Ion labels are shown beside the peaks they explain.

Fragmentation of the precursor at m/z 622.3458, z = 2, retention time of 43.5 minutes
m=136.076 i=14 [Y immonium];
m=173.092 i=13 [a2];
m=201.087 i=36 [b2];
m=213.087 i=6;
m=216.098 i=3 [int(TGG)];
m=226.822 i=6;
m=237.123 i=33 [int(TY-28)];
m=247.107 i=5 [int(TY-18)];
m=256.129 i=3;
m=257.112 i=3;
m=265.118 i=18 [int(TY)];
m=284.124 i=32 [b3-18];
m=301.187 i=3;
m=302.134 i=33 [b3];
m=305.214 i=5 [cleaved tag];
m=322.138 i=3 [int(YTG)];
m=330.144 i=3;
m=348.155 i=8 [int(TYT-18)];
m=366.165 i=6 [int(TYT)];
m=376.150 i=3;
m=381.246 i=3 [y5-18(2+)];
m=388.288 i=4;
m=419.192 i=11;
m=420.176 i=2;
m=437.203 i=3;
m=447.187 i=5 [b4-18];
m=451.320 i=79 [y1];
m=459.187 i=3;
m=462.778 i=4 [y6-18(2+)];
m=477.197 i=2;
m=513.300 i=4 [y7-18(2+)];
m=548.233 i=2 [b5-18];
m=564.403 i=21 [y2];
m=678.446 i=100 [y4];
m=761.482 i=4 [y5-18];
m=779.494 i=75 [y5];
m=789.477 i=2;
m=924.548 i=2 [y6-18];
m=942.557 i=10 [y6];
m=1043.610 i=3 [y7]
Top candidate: AETYTGGLK(+304.21)
How sure: almost certain, 99%
Alternative assignments: none found
Molecular formula: C49[13C]7H91N11[15N]2O18 | Monoisotopic mass: 1242.6781 Da | Explained intensity: 90% | Bonds covered: 6 of 8 | Order taken from the database: A1-E2

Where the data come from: Digestion was done with trypsin. What were the spectra measured on? Orbitrap Fusion Lumos.